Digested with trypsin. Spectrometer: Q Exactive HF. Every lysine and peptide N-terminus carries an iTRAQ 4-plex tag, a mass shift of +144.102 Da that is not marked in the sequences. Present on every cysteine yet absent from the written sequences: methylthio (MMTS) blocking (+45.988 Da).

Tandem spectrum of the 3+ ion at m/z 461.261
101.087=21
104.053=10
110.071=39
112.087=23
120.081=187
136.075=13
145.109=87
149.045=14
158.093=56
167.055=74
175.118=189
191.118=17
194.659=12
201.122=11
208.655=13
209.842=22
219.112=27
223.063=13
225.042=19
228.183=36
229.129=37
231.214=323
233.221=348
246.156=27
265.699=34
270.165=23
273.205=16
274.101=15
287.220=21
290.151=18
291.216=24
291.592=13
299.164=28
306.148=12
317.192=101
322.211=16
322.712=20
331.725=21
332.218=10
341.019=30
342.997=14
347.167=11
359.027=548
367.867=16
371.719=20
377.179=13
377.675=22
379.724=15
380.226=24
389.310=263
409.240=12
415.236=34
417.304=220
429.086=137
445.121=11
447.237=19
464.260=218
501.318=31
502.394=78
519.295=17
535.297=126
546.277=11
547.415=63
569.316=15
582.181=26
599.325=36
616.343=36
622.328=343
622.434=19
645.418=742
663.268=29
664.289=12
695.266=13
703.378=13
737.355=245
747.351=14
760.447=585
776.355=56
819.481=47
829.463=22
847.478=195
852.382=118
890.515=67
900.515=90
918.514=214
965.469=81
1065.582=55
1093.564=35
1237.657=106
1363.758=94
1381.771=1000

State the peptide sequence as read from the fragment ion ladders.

A neutral mass of 1380.761 Da follows from the precursor at m/z 461.261 with charge 3+.

The y-ion series, read from the C-terminus, with a start of 19.018 (water plus a proton):
y1 175.118: +156.100 = R
y2 246.156: +71.038 = A
y3 317.192: +71.036 = A
y4 464.260: +147.068 = F
y5 535.297: +71.037 = A
y6 622.328: +87.031 = S
y7 737.355: +115.027 = D
y8 852.382: +115.027 = D
y9 965.469: +113.087 = L/I
The last y ion falls 416.30 short of MH+, which corresponds to K(+144.10) with the terminal +144.10

Beginning at a proton (1.007), read the b ions from the N-terminus:
b1 417.304: +416.297 = K(+144.10) with the terminal +144.10
b3 645.418: +228.114 = possibly D + L/I, or E + V (order not shown)
b4 760.447: +115.029 = D
b5 847.478: +87.031 = S
b6 918.514: +71.036 = A
b7 1065.582: +147.068 = F
From the final b ion to the full peptide (MH+, water subtracted): 298.18 = an unresolved gap

For the matched peptide, KIDDSAFAAR, the calculated mass is 1380.760 Da. Caveat: nothing in these steps tells L from I.

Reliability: very strong
Fragment annotation:
112.087: Imm-R-NH3
120.081: Imm-F
145.109: whole tag
158.093: y1-NH3
175.118: y1
191.118: int(AF-CO)
219.112: int(AF)
229.129: y2-NH3
246.156: y2
265.699: b2^2
274.101: int(DSA)
290.151: int(AFA)
317.192: y3
371.719: b4-H2O^2
377.179: int(SAFA)
389.310: a1
415.236: b5-H2O^2
417.304: b1
447.237: y4-NH3
464.260: y4
502.394: a2
535.297: y5
622.328: y6
645.418: b3
737.355: y7
760.447: b4
819.481: a5
829.463: b5-H2O
847.478: b5
852.382: y8
890.515: a6
900.515: b6-H2O
918.514: b6
965.469: y9
1065.582: b7
1381.771: p